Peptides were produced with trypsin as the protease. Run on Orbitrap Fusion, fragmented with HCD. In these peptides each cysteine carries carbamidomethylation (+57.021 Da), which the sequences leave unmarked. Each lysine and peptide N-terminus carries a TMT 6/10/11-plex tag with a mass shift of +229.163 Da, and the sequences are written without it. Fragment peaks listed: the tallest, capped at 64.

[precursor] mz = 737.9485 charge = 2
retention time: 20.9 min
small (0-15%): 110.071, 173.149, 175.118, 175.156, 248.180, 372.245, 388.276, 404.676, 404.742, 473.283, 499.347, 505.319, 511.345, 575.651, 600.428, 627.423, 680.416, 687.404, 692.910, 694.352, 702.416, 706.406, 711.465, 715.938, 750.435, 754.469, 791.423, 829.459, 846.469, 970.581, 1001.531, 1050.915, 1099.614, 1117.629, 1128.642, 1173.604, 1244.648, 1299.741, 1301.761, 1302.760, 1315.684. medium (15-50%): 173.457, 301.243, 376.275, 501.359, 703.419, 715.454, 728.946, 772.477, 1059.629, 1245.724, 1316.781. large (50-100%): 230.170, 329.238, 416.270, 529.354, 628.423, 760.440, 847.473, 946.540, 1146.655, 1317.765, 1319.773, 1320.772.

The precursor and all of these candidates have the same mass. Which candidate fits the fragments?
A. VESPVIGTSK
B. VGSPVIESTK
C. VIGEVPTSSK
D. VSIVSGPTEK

(D)
Match counts for b and y ions: 4 for A, 5 for B, 5 for C and 16 for D.

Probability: 0.99
Peak assignments:
376.275,y1
505.319,y2
703.419,y4
760.440,y5
847.473,y6
946.540,y7
1059.629,y8
1146.655,y9
329.238,b1
416.270,b2
529.354,b3
628.423,b4
715.454,b5
772.477,b6
970.581,b8
1099.614,b9
829.459,y6-H2O
1128.642,y9-H2O
511.345,b3-H2O
754.469,b6-H2O
301.243,a1
388.276,a2
501.359,a3
600.428,a4
728.946,p-H2O^2+
230.170,cleaved tag